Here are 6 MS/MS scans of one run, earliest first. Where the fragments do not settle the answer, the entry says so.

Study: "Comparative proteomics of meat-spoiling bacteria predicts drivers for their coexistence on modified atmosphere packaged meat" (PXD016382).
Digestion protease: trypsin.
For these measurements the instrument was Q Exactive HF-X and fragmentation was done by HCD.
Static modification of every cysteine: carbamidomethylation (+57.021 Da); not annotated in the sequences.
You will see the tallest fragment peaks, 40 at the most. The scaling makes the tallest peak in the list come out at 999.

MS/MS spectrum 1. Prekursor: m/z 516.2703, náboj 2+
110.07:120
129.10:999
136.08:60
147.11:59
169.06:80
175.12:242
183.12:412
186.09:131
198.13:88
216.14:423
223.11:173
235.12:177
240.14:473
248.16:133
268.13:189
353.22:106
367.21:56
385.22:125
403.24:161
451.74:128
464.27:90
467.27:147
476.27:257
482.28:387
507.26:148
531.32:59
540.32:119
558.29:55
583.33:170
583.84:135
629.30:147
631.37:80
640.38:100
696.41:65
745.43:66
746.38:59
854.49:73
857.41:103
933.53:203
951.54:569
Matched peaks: {"y1": 175.12, "y3-H2O": 385.22, "y3": 403.24, "y7^2": 451.74, "parent-H2O^2": 507.26, "b5": 629.30, "y6": 746.38, "b7": 857.41}
Shortlist:
- ERDIDLDR (prob. 90%)
Mods: none; Protein match: ATP synthase epsilon chain (atpC, A0AAW8R7V2); Protein's organism: Carnobacterium divergens

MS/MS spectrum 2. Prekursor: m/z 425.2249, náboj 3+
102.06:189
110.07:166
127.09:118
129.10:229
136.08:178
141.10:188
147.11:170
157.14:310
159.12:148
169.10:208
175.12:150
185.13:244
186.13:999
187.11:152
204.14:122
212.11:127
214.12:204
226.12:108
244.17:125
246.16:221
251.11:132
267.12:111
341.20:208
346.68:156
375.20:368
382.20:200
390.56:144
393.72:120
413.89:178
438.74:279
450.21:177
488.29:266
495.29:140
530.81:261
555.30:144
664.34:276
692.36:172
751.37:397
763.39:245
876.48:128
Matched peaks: {"y1": 175.12, "b2-NH3": 226.12, "y2": 246.16, "y3": 375.20, "y4": 488.29}
Shortlist:
- NKGIDEEIEAR (prob. 90%)
Mods: none; Protein match: Oleate hydratase (CKN69_12290, A0A7Z8G3I6); Protein's organism: Carnobacterium divergens

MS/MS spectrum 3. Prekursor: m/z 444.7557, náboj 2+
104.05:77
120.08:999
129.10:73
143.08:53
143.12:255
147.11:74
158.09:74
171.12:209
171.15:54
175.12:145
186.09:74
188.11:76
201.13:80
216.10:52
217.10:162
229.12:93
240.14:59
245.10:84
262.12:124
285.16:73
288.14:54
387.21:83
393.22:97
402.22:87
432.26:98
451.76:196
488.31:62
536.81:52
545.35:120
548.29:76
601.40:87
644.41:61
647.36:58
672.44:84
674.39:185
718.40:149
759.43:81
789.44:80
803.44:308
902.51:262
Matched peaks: {"immonium M": 104.05, "a2": 143.12, "y1-NH3": 158.09, "b2": 171.12, "y1": 175.12, "y3-NH3": 402.22, "y4": 548.29, "y5": 647.36, "y6": 718.40, "y7": 789.44}
Shortlist:
- VAAVEMIR (prob. 90%)
Mods: none; Protein match: Probable tRNA sulfurtransferase (thiI, A0A7Z8CWH5); Protein's organism: Carnobacterium divergens
Likely also present: FNAVVEEIKER [z=3] - b2 262.12, y3 432.26, y4 545.35, y5 674.39, y6 803.44, y7 902.51

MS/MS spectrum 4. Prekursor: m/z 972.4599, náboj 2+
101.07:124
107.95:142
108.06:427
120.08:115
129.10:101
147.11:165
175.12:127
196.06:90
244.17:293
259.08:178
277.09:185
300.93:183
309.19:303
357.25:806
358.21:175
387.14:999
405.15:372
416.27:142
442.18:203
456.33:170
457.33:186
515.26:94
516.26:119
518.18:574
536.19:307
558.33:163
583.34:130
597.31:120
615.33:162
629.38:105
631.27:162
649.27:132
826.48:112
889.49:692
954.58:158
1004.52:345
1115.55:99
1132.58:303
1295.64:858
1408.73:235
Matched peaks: {"immonium Q": 101.07, "y1-H2O": 129.10, "y1": 147.11, "y2": 244.17, "b2-H2O": 259.08, "b2": 277.09, "y3": 358.21, "b3-H2O": 387.14, "b3": 405.15, "b4-H2O": 518.18, "b4": 536.19, "y5": 558.33, "b5-H2O": 631.27, "b5": 649.27, "y8": 889.49, "y9": 1004.52, "y10-NH3": 1115.55, "y10": 1132.58, "y11": 1295.64, "y12": 1408.73}
Shortlist:
- EM[Oxidation]QMIYQDPYASLNPK (prob. 99%)
Mods: oxidation on M2

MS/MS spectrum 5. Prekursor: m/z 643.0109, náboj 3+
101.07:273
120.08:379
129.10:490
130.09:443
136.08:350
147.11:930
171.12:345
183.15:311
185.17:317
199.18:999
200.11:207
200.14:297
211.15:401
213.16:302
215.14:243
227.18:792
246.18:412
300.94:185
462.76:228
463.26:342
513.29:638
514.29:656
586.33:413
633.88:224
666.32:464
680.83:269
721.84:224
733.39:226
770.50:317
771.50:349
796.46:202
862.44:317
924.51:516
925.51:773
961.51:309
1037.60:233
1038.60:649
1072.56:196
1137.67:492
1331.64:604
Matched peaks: {"y1-NH3": 130.09, "immonium Y": 136.08, "y1": 147.11, "a2": 199.18, "b2": 227.18, "y10^2": 666.32, "y11-NH3^2": 721.84, "y10": 1331.64}
Shortlist:
- ILVAAQPDYLNMHWQK (prob. 60%)

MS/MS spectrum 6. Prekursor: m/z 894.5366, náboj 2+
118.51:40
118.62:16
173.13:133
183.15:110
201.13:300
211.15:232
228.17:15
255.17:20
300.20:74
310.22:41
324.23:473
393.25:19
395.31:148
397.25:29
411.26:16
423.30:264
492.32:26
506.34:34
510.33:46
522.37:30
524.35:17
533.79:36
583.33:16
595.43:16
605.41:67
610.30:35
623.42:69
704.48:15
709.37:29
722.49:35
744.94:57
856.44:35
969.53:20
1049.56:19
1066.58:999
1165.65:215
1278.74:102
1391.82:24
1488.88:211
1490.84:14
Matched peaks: {"a2": 173.13, "PL-CO internal": 183.15, "b2": 201.13, "PL internal": 211.15, "b3": 300.20, "IVP internal": 310.22, "PLL internal": 324.23, "b4": 397.25, "IVPL internal": 423.30, "b5-H2O": 492.32, "b5": 510.33, "y9^2": 533.79, "y10^2": 583.33, "a6": 595.43, "b6-H2O": 605.41, "y5": 610.30, "b6": 623.42, "b7-H2O": 704.48, "y6": 709.37, "b7": 722.49, "y13^2": 744.94, "y7": 856.44, "y8": 969.53, "y9-NH3": 1049.56, "y9": 1066.58, "y10": 1165.65, "y11": 1278.74, "y12": 1391.82, "y13": 1488.88}
Shortlist:
- SIVPLLVPLFVSSFNR (prob. 99%)
Mods: none